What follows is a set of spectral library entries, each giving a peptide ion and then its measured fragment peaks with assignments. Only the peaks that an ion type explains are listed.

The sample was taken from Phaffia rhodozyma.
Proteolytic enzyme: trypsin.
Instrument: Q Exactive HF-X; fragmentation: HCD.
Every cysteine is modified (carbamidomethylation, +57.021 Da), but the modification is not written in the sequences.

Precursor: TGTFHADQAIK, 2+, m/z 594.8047
110.071	21	Imm-H
120.081	15	Imm-F
129.102	48	y1-H2O
130.086	61	y1-NH3
131.082	8	a2
147.113	100	y1
159.076	28	b2
242.113	29	b3-H2O
242.186	7	y2-H2O
260.124	41	b3
260.197	35	y2
285.134	13	internal-FH
315.130	8	internal-ADQ
324.130	7	internal-HAD
331.233	12	y3
386.164	15	internal-ADQA
389.182	7	b4-H2O
391.711	67	y7(2+)
420.684	12	b8-H2O(2+)
429.690	10	b8(2+)
441.282	9	y4-H2O
442.264	16	y4-NH3
452.187	7	internal-HADQ
456.204	12	b9-H2O(2+)
459.292	28	y4
465.209	7	b9(2+)
465.245	34	y8(2+)
506.763	13	y9-H2O(2+)
515.770	26	y9(2+)
516.256	23	a5
526.238	9	b5-H2O
535.276	7	y10-H2O(2+)
544.247	12	b5
544.281	20	y10(2+)
574.319	24	y5
585.798	33	precursor-H2O(2+)
615.289	18	b6
645.356	79	y6
712.302	6	b7-H2O
730.314	30	b7
782.415	82	y7
840.363	10	b8-H2O
858.373	35	b8
901.414	15	a9
911.399	21	b9-H2O
929.404	91	b9
929.483	13	y8
1014.501	7	a10
1042.495	21	b10
Estimated probability: 0.99

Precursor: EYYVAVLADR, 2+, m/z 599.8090
136.076	78	Imm-Y
157.133	8	internal-LA-CO
171.113	6	internal-VA
175.119	35	y1
185.128	7	internal-LA
235.144	18	internal-YV-CO
263.138	7	internal-YV
265.118	54	a2
275.102	8	b2-H2O
293.113	33	b2
344.156	5	y3-NH3
361.182	16	y3
438.165	24	b3-H2O
456.177	9	b3
474.266	32	y4
537.234	13	b4-H2O
573.335	35	y5
608.270	6	b5-H2O
644.372	100	y6
743.440	46	y7
906.505	37	y8
Estimated probability: 0.99

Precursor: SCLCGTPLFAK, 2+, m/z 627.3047
120.081	19	Imm-F
129.102	33	y1-H2O
147.113	15	y1
218.150	18	y2
220.075	18	a2
248.070	100	b2
361.153	16	b3
365.219	18	y3
575.354	51	y5
733.424	44	y7
893.455	62	y8
1006.538	43	y9
Estimated probability: 0.99

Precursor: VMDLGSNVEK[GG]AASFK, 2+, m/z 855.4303
120.081	8	Imm-F
129.102	15	y1-H2O
130.086	7	y1-NH3
147.113	14	y1
171.113	8	internal-LG
201.123	17	internal-DL-CO
203.121	41	a2
229.118	8	internal-DL
231.116	23	b2
247.074	10	internal-MD
286.139	11	internal-DLG
294.181	16	y2
346.143	100	b3
360.155	10	internal-MDL
381.213	22	y3
452.250	21	y4
523.288	28	y5
717.319	6	b7
765.421	15	y6
816.389	6	b8
846.919	8	precursor-NH3(2+)
894.468	28	y7
993.531	13	y8
1107.576	13	y9
1194.605	18	y10
1251.630	39	y11
1364.713	7	y12
1479.742	13	y13
Estimated probability: 0.99

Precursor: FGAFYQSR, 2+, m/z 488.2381
120.081	100	Imm-F
129.066	3	internal-GA
136.076	27	Imm-Y
158.092	3	y1-NH3
175.119	16	y1
177.102	14	a2
191.118	6	internal-AF-CO
205.097	54	b2
219.113	3	internal-AF
262.151	6	y2
276.134	25	b3
292.129	3	internal-YQ
350.675	3	y5(2+)
373.183	2	y3-NH3
390.210	14	y3
553.273	41	y4
700.341	38	y5
771.378	24	y6
828.399	47	y7
Estimated probability: 0.99